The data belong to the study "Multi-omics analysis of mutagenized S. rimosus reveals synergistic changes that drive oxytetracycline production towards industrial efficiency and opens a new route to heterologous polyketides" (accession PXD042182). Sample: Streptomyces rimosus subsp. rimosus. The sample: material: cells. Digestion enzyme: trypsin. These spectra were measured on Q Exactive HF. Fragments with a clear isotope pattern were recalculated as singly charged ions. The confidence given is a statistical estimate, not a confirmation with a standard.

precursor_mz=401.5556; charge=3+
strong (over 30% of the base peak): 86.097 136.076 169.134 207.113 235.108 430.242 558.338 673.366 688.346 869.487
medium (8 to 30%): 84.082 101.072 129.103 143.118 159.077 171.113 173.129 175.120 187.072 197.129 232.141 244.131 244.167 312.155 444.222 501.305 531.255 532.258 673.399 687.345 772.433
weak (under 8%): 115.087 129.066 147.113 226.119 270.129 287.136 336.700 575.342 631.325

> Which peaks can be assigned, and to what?
175.12  y1 +R
430.24  y4 +PGT
558.34  y5 +K
673.37  y6 +D
772.43  y7 +V
869.49  y8 +P
235.11  b2 +YA
207.11  a2
143.12  int(AV-CO)
159.08  int(GT)
169.13  int(VP-CO)
171.11  int(AV)
197.13  int(VP)
244.13  int(DK)
312.16  int(PVD)
84.08  imm. K-NH3
136.08  imm. Y

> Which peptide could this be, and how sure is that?
YAVPVDKPGTR [99%]

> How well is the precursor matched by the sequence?
Computed m/z 401.5558, giving -0.5 ppm error.